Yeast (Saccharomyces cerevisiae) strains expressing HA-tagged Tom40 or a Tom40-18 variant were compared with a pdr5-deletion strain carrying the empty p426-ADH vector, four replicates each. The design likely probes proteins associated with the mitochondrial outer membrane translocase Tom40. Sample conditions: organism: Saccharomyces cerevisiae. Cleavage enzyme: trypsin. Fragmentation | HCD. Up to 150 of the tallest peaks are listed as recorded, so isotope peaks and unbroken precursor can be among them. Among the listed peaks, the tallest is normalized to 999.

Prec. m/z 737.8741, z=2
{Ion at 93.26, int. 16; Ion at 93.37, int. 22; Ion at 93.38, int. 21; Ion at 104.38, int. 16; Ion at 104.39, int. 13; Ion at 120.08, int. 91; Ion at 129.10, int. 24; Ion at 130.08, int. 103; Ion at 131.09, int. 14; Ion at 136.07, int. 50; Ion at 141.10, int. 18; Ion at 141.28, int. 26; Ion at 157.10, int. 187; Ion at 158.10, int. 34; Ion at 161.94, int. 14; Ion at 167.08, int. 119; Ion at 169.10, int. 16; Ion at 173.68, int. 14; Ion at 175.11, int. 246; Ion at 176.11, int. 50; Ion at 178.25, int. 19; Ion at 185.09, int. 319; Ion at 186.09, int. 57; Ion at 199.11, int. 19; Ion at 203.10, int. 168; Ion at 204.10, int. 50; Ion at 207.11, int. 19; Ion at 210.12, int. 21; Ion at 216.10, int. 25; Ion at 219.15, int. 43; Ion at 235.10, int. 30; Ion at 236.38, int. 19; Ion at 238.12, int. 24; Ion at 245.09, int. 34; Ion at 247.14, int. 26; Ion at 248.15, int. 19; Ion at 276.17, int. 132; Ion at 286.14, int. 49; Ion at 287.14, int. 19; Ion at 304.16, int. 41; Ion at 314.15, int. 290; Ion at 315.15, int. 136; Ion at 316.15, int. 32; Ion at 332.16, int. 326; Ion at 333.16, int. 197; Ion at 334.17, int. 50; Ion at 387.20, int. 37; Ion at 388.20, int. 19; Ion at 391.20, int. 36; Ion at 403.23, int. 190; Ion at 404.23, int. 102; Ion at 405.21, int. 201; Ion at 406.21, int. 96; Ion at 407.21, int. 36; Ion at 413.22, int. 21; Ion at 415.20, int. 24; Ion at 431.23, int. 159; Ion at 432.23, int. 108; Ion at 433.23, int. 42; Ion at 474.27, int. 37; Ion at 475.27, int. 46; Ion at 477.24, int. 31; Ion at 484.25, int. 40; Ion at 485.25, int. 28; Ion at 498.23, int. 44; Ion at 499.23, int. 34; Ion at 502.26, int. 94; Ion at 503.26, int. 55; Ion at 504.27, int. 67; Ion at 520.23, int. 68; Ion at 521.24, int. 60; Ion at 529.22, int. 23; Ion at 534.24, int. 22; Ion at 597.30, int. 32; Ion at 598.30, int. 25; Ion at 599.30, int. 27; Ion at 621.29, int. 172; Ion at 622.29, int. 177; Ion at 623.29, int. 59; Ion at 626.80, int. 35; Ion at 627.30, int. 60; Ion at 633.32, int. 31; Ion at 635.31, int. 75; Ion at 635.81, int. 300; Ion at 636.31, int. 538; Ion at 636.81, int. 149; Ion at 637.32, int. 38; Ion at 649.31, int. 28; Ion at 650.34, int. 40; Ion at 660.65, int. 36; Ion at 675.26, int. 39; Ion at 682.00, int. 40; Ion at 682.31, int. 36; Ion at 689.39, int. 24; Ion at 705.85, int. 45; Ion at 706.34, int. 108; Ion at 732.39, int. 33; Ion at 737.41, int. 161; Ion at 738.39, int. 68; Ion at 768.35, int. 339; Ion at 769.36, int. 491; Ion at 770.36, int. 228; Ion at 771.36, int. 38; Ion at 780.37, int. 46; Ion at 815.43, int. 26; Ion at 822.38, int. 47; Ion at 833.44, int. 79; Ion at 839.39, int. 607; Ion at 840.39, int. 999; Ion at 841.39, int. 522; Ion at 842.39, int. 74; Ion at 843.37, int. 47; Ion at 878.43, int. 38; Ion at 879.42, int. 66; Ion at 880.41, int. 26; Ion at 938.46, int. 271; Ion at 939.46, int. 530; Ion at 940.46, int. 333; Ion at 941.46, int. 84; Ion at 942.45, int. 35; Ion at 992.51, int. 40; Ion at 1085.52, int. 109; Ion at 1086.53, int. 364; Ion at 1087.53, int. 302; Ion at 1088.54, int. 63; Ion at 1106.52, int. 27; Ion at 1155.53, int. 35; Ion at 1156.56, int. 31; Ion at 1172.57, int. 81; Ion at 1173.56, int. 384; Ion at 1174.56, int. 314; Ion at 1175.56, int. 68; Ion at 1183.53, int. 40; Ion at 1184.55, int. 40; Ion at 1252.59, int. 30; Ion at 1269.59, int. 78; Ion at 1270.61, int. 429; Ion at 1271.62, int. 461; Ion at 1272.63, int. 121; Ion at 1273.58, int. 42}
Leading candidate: IGDENLTDIIN(+0.98)TR [40%]; another sequence or form [60%]
Fragment ions:
m/z 276.17: y2
m/z 391.20: y3
m/z 504.27: y4
m/z 732.39: y6
m/z 833.44: y7
m/z 286.14: b3
m/z 529.22: b5
m/z 815.43: y7-H2O
m/z 1172.57: y10-NH3